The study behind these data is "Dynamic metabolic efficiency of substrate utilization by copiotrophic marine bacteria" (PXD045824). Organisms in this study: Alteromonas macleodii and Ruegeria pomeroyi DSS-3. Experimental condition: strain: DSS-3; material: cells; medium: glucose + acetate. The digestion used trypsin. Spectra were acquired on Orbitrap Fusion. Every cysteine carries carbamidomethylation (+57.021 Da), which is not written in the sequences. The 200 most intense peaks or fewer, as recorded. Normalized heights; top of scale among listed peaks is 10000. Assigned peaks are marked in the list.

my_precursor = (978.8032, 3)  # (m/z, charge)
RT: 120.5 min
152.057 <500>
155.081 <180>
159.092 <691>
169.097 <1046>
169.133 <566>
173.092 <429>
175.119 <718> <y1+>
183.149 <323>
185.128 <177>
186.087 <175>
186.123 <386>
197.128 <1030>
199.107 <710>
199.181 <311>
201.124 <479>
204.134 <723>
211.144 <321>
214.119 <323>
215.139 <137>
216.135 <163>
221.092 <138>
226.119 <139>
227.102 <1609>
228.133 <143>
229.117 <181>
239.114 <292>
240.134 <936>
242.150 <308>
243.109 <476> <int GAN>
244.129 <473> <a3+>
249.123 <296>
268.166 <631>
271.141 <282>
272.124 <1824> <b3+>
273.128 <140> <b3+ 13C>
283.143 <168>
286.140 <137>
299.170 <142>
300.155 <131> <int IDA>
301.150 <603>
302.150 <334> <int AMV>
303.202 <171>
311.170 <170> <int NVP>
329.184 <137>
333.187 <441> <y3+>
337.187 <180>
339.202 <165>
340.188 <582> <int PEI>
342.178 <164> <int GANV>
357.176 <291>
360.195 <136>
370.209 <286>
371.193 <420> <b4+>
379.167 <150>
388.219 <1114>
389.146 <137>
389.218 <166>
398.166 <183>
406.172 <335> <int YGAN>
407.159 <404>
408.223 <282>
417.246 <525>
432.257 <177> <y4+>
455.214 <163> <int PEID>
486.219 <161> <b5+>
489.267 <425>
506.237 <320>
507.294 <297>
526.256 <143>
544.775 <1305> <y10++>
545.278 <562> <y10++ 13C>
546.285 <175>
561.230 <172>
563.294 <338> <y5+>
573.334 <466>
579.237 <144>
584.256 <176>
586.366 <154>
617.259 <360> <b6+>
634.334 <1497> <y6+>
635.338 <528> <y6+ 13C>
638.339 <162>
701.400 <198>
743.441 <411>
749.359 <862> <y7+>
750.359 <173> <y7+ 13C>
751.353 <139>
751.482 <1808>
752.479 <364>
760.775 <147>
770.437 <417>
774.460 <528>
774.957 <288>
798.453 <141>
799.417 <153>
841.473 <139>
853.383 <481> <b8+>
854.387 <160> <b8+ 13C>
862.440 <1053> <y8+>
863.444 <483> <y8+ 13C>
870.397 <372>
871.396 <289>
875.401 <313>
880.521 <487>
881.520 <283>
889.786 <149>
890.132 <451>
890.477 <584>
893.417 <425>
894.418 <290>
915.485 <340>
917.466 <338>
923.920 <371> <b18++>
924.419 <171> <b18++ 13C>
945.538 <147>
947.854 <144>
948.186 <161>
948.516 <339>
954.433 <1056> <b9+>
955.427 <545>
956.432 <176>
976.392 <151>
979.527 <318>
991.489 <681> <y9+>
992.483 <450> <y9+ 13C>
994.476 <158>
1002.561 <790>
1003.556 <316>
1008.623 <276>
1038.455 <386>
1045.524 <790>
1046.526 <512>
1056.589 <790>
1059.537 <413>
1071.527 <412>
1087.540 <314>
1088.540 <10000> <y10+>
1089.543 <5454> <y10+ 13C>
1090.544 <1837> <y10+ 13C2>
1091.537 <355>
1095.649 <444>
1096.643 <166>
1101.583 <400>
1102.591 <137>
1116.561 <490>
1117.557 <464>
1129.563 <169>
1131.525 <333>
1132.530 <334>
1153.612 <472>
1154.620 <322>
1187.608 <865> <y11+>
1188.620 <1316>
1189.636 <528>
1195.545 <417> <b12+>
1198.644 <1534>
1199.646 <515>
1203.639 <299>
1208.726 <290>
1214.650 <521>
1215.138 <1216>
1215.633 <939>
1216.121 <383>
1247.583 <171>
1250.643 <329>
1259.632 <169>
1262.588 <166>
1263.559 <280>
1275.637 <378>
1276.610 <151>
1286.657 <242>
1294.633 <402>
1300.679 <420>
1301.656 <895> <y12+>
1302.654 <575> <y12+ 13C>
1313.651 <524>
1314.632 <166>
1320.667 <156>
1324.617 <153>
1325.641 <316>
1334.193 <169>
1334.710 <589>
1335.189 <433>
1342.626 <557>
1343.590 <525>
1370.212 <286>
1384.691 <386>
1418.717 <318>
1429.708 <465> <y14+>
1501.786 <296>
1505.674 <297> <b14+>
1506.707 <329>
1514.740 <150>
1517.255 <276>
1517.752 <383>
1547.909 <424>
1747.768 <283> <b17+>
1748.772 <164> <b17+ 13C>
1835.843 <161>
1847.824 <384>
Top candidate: DGVVDMVHTPGSFYGANVPEIDAMVASR (good, 90%)
Molecular formula: C127H196N34O42S2; Precursor mass error: +6.5 ppm; Matched intensity: 39%; Bond coverage: 19 of 27; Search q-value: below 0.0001